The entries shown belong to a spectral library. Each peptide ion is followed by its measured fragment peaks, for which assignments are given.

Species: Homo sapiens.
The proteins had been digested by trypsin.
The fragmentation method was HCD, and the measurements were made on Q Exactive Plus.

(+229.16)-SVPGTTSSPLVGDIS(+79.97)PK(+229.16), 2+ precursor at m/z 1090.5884
138.055 = 12
175.119 = 12
204.086 = 7
230.170 = 60 = intact tag
299.191 = 6
317.201 = 73 = b1
376.274 = 27 = y1
388.274 = 37 = a2
398.259 = 9 = b2-H2O
416.269 = 85 = b2
473.327 = 100 = y2
513.229 = 7
542.348 = 8 = y3-H3PO4
570.343 = 15 = b4
655.432 = 36 = y4-H3PO4
671.390 = 9 = b5
772.438 = 6 = b6
827.480 = 33 = y6-H3PO4
859.471 = 11 = b7
926.548 = 8 = y7-H3PO4
943.915 = 7
946.501 = 17 = b8
1013.489 = 7
1033.089 = 13
1042.094 = 88
1051.099 = 11
1136.685 = 24 = y9-H3PO4
1156.639 = 6 = b10
1157.640 = 7 = b10 isotope
1223.717 = 6 = y10-H3PO4
1224.719 = 7 = y10-H3PO4 isotope
1255.705 = 9 = b11
1256.711 = 11 = b11 isotope
1427.753 = 8 = b13
1428.757 = 21
1610.861 = 10
1666.917 = 11 = y15-H3PO4
1667.918 = 40
1925.057 = 12
1928.059 = 8
Confidence in the match: 0.99

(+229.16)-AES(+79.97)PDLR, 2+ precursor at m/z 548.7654
156.113 = 4
158.092 = 5 = y1-NH3
175.118 = 19 = y1
208.107 = 2
213.086 = 1 = int. PD
230.169 = 13 = intact tag
253.165 = 2
270.191 = 2 = y2-H2O
271.175 = 7 = y2-NH3
273.211 = 5 = a1
284.667 = 2
288.202 = 100 = y2
301.206 = 10 = b1
356.177 = 1
376.274 = 2
402.253 = 4 = a2
430.248 = 11 = b2
454.259 = 2
490.770 = 3
499.270 = 29 = b3-H3PO4
508.780 = 16
516.332 = 2
517.280 = 6
569.302 = 1 = y5-H3PO4
596.322 = 2 = b4-H3PO4
613.349 = 1
639.364 = 4
657.374 = 2
693.339 = 2
698.344 = 2 = y6-H3PO4
711.348 = 46 = b5-H3PO4
729.359 = 26
769.381 = 2
809.325 = 5 = b5
823.392 = 2
824.431 = 2 = b6-H3PO4
840.417 = 6
842.410 = 2
843.428 = 4
858.428 = 2
Confidence in the match: 0.99